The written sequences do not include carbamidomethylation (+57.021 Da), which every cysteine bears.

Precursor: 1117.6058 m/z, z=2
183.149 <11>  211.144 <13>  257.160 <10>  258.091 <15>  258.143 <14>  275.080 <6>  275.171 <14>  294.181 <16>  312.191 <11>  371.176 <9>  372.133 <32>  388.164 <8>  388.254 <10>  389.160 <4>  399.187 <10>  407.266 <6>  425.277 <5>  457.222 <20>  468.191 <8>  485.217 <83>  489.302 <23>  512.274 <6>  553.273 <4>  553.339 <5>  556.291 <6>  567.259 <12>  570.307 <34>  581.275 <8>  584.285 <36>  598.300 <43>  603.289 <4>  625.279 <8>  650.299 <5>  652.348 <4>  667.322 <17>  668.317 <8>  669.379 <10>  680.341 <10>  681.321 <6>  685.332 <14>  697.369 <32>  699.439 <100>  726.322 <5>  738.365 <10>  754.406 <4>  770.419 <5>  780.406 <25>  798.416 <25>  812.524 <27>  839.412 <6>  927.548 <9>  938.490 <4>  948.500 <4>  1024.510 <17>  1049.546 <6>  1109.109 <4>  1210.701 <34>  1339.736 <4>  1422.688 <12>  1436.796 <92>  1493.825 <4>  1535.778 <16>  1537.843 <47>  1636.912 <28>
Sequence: IPCNIVTPEPSVDIPITIQK
Certainty: firm, 99%
Other candidates: n/a
Molecular formula: C100H168N24O31S | Mass error: -2.6 ppm | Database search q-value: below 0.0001 | Precursor neutral mass: 2233.197 Da
Annotation: {"a2+": 183.149, "b2+": 211.144, "y2-H2O+": 257.160, "PC internal": 258.091, "y2-NH3+": 258.143, "CN internal": 275.080, "y2+": 275.171, "PIT-H2O internal": 294.181, "PIT internal": 312.191, "b3+": 371.176, "PCN internal": 372.133, "CNI internal": 388.164, "y3+": 388.254, "PSVD internal": 399.187, "IPIT internal": 425.277, "a4+": 457.222, "b4-NH3+": 468.191, "b4+": 485.217, "y4+": 489.302, "PSVDI internal": 512.274, "a5+": 570.307, "b5-NH3+": 581.275, "PCNIV internal": 584.285, "b5+": 598.300, "PEPSVD internal": 625.279, "a6+": 669.379, "b6-NH3+": 680.341, "PCNIVT internal": 685.332, "b6+": 697.369, "y6+": 699.439, "a7+": 770.419, "b7-H2O+": 780.406, "b7+": 798.416, "y7+": 812.524, "y8+": 927.548, "b9+": 1024.510, "y11+": 1210.701, "y12+": 1339.736, "b13+": 1422.688, "y13+": 1436.796, "b14+": 1535.778, "y14+": 1537.843, "y15+": 1636.912}

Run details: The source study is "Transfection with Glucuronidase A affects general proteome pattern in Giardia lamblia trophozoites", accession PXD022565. The biological material was derived from Giardia duodenalis assemblage B. Sample conditions: strain: WBC6; material: trophozoites; genotype: wild type (untransfected); medium: modified TYI-S-33. The digest was prepared with trypsin. Instrument used: Q Exactive HF. Fragmentation used: HCD.